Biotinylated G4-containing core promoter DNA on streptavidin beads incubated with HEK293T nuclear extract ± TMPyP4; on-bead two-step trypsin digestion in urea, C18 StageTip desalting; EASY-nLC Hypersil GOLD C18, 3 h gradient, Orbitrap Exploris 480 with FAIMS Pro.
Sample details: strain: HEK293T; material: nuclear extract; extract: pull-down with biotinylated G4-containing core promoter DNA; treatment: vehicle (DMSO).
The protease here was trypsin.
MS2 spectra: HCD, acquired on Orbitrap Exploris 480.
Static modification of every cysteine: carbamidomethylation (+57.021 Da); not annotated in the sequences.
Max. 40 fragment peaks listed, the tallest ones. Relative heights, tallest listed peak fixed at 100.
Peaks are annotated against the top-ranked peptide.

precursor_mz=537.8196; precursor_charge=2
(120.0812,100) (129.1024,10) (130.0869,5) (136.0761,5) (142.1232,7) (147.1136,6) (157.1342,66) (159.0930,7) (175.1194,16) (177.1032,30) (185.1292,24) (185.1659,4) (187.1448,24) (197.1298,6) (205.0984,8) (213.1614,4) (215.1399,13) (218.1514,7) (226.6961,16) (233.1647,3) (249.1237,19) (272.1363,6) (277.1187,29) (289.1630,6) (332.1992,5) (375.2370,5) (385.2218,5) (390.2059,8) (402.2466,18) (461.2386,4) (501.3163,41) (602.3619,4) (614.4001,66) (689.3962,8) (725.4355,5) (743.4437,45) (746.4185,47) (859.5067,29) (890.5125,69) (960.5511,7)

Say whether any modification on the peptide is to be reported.
No, there is none to report.

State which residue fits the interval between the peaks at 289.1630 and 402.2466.
Here the gap is 113.0836, a match for leucine or isoleucine (L/I) with its residue mass of 113.0841.

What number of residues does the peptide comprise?
Its length is 9 residues.

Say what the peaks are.
y1 +R	175.1194
y2 +N	289.1630
y3 +L	402.2466
y4 +V	501.3163
y5 +I	614.4001
y6 +E	743.4437
y7 +F	890.5125
b2 +AI	185.1292
b3 +F	332.1992
b4 +E	461.2386
y2-NH3	272.1363
y3-NH3	385.2218
y6-H2O	725.4355
a2	157.1342
internal-IV-CO	185.1659
internal-IV	213.1614
internal-FE-CO	249.1237
internal-FE	277.1187
internal-IFE	390.2059
imm(F)	120.0812

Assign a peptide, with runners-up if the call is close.
AIFEIVLNR
Conf.: 99%

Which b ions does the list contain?
b2, b3 and b4.

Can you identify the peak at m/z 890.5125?
The peak at m/z 890.5125 comes from y7, that is, the last 7 residues (FEIVLNR), charge 1+.